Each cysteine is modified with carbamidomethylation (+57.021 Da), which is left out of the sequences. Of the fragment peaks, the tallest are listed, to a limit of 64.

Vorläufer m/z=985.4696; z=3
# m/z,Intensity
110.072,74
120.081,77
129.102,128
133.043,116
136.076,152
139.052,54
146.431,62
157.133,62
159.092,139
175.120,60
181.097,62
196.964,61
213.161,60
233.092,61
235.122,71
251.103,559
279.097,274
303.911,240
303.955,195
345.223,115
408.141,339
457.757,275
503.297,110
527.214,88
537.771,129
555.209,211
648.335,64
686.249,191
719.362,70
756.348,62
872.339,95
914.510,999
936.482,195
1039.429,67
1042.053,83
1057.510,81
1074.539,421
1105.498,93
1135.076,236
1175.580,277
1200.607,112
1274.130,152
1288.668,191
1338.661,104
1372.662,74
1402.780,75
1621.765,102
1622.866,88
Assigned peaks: [(110.07, "imm H"), (120.08, "imm F"), (133.04, "imm C(cam)"), (136.08, "imm Y"), (159.09, "imm W"), (175.12, "y1"), (251.10, "a2"), (279.10, "b2"), (345.22, "y3"), (408.14, "b3"), (457.76, "y9++"), (503.30, "y5"), (527.21, "a4"), (537.77, "y10++"), (555.21, "b4"), (686.25, "b5"), (872.34, "b6"), (914.51, "y9"), (936.48, "y17++"), (1042.05, "y19++"), (1057.51, "y10-NH3"), (1074.54, "y10"), (1135.08, "y20++"), (1175.58, "y11"), (1200.61, "y21++"), (1274.13, "y22++"), (1288.67, "y12"), (1338.66, "y23++")]
Hits:
1. N[Deamidated]YEFMWNPHLGYILTCPSNLGTGLR	98%
Mods: deamidation on N1 | Error: -0.7 ppm | Bonds covered: 13 of 24 | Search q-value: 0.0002 | Protein match: Creatine kinase B-type (Ckb, Q04447) | Protein positions: 268-292 | Observed mass: 2953.387 Da

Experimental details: The sample was sourced from Mus musculus. Experimental condition: genotype: wild type; health: healthy. Peptides were generated by digestion with trypsin. Fragmentation: HCD; instrument: Q Exactive HF-X.